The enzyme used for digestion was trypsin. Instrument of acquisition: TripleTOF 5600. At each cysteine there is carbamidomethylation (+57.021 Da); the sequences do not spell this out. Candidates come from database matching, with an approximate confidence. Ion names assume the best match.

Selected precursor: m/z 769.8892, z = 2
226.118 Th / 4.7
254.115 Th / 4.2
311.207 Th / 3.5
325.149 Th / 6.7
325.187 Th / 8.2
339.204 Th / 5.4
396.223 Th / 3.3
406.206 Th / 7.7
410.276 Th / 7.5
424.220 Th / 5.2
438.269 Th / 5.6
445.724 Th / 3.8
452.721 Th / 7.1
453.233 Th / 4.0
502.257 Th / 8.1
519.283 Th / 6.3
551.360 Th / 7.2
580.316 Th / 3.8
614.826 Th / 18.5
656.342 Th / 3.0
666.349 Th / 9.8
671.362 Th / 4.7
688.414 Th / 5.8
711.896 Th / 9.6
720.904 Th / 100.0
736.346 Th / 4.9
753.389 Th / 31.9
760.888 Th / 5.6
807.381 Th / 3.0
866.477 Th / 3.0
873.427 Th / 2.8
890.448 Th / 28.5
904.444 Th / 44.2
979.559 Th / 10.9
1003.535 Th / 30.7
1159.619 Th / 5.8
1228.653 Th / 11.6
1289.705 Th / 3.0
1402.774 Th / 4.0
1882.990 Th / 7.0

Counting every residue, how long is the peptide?
Number of residues: 14.

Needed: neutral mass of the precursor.
1537.764 Da, calculated as (m/z − 1.00728) × 2.

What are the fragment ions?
[(720.904, "precursor-H3PO4^2"), (753.389, "y7"), (1003.535, "y9"), (890.448, "y8"), (614.826, "y12-H3PO4^2"), (1228.653, "y12-H3PO4"), (666.349, "y6"), (502.257, "y5-NH3"), (406.206, "y4"), (551.360, "b6-H3PO4"), (519.283, "y5"), (688.414, "b7-H3PO4"), (1159.619, "y11"), (760.888, "precursor-H2O^2"), (438.269, "b5-H3PO4"), (339.204, "b4-H3PO4"), (671.362, "y13-H3PO4^2"), (445.724, "y8^2"), (580.316, "y11^2"), (873.427, "b8")]

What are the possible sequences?
1. VLS[+79.9663]GVLHSFLSSGR - firm, 99%

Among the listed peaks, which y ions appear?
y4, y5, y6, y7, y8, y9 and y11.

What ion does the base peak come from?
The ion observed at m/z 720.904 is precursor-H3PO4^2. It represents the whole peptide after loss of phosphoric acid.

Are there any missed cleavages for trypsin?
Missed cleavages: none.